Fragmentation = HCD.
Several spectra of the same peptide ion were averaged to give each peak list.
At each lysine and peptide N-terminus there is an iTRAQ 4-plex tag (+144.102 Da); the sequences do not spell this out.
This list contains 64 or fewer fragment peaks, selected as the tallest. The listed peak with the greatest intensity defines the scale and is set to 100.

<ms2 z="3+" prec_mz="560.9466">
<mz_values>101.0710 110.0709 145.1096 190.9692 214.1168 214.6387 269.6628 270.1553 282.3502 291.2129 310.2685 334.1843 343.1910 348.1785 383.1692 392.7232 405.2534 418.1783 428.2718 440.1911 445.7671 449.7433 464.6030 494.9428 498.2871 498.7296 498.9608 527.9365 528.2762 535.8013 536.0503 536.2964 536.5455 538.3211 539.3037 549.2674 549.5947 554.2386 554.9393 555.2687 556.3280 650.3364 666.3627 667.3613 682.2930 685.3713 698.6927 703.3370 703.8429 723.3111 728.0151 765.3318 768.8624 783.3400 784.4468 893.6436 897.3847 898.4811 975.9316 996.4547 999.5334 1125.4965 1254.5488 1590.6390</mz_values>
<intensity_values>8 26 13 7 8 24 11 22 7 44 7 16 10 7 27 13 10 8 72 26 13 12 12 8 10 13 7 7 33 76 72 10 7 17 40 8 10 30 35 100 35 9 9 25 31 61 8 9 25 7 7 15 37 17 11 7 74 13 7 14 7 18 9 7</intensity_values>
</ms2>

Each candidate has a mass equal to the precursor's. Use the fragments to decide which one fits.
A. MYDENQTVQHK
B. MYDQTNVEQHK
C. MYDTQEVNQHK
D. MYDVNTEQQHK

The answer is B. Matched b and y ions: 7 for A, 18 for B, 10 for C and 7 for D.

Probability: 99%
Fragment annotation: 101.0710 is imm(Q) | 110.0709 is imm(H) | 145.1096 is tag ion | 214.1168 is int(NV) | 214.6387 is y2(2+) | 270.1553 is y3-NH3(2+) | 291.2129 is y1 | 334.1843 is y4-H2O(2+) | 343.1910 is y4(2+) | 392.7232 is y5(2+) | 428.2718 is y2 | 449.7433 is y6(2+) | 538.3211 is y3-H2O | 539.3037 is y3-NH3 | 554.2386 is b3 | 554.9393 is precursor-H2O(3+) | 555.2687 is precursor-NH3(3+) | 556.3280 is y3 | 667.3613 is y4-H2O | 682.2930 is b4 | 685.3713 is y4 | 703.3370 is y10(2+) | 765.3318 is b5-H2O | 783.3400 is b5 | 784.4468 is y5 | 897.3847 is b6 | 898.4811 is y6 | 996.4547 is b7 | 999.5334 is y7 | 1125.4965 is b8